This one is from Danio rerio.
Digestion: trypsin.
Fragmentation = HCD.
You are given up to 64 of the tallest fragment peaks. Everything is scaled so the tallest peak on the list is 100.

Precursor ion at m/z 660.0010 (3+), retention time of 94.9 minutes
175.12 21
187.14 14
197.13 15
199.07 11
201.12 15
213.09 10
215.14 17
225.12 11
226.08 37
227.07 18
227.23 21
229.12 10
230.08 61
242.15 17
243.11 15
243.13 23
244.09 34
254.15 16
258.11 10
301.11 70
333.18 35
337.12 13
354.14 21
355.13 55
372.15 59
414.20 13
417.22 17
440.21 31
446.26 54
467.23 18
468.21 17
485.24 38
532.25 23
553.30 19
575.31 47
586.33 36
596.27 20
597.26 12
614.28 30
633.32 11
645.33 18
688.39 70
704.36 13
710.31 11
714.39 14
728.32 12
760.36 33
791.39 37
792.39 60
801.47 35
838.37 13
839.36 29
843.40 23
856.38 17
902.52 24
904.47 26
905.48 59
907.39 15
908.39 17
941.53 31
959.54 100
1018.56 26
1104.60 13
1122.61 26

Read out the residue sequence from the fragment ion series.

The 3+ precursor ion, m/z 660.0010, has neutral mass 1976.981 Da.

Reading from the C-terminal end, the y series starts at water plus a proton (19.018):
y? 333.18: +314.16 = tentatively K + W, order unknown
y? 446.26: +113.08 = L/I
y? 575.31: +129.05 = E
y? 688.39: +113.08 = L/I
y? 801.47: +113.08 = L/I
y? 902.52: +101.05 = T
y? 959.54: +57.02 = G
y? 1122.61: +163.07 = Y
Last y ion to whole peptide (MH+): 855.38 = an unread stretch

b ions, from the N-terminus, starting at a proton (1.007):
b2 244.09: +243.08 = tentatively D + Q, or E + N, or G + W, order unknown
b3 372.15: +128.06 = Q
b4 485.24: +113.09 = L/I
b5 614.28: +129.04 = E
b6 728.32: +114.04 = N
b7 856.38: +128.06 = Q

From these steps alone: [243.08 Da]QLENQYGTLLEL[314.16 Da]. I and L are not distinguished.

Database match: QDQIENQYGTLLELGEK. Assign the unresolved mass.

- QD: calculated 243.086, observed 243.08
- GEK: calculated 314.159, observed 314.16
The whole peptide comes to 1976.969 Da, against 1976.981 measured.

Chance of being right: 99%
Fragment ions:
959.54	y9
688.39	y6
372.15	b3
355.13	b3-NH3
446.26	y4
575.31	y5
485.24	b4
226.08	b2-H2O
333.18	y3
801.47	y7
244.09	b2
941.53	y9-H2O
614.28	b5
839.36	b7-NH3
1122.61	y10
902.52	y8
243.13	int. IE
354.14	b3-H2O
596.27	b5-H2O
553.30	y10-NH3++
227.07	b2-NH3
467.23	b4-H2O
468.21	b4-NH3
856.38	b7
215.14	int. TL
243.11	int. NQ
197.13	int. TL-H2O
187.14	int. TL-CO
1104.60	y10-H2O
838.37	b7-H2O
597.26	b5-NH3
728.32	b6
225.12	int. IE-H2O
710.31	b6-H2O
Likely also present: LQQELEDTLM[Oxidation]DLDNQR/3 at m/z 659.64, with y1 175.12, b2 242.15, y3 417.22, y4 532.25, y5 645.33, y6 760.36, y7 907.39